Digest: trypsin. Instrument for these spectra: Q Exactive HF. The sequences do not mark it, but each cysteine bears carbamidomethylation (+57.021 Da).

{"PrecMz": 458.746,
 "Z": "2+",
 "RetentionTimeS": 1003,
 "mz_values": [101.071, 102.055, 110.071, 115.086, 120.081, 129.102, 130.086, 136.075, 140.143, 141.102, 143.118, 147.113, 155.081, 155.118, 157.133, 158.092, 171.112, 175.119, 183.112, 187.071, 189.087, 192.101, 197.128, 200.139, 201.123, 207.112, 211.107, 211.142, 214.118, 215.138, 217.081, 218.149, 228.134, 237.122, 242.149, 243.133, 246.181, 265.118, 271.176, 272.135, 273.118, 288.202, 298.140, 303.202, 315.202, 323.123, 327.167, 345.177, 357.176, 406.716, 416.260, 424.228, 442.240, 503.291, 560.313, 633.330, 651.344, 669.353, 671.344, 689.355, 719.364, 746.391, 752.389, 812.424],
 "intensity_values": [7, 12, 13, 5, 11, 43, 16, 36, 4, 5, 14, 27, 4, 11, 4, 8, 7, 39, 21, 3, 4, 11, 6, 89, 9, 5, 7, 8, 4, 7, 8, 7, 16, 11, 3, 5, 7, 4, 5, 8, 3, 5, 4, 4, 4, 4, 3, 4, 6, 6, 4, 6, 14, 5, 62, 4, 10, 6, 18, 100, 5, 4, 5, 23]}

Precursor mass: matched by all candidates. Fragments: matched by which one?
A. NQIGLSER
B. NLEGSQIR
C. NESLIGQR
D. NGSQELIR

It's B: NLEGSQIR. Matches among the b and y ions: 1 for A, 8 for B, 1 for C and 2 for D.

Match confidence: very high
Fragment assignments: 101.07 (imm. Q); 102.06 (imm. E); 158.09 (y1-17); 175.12 (y1); 187.07 (int(EG)); 200.14 (a2); 211.11 (b2-17); 215.14 (int(LE-28)); 228.13 (b2); 242.15 (int(QI)); 243.13 (int(LE)); 271.18 (y2-17); 273.12 (int(GSQ)); 288.20 (y2); 357.18 (b3); 416.26 (y3); 503.29 (y4); 560.31 (y5); 671.34 (y6-18); 689.36 (y6)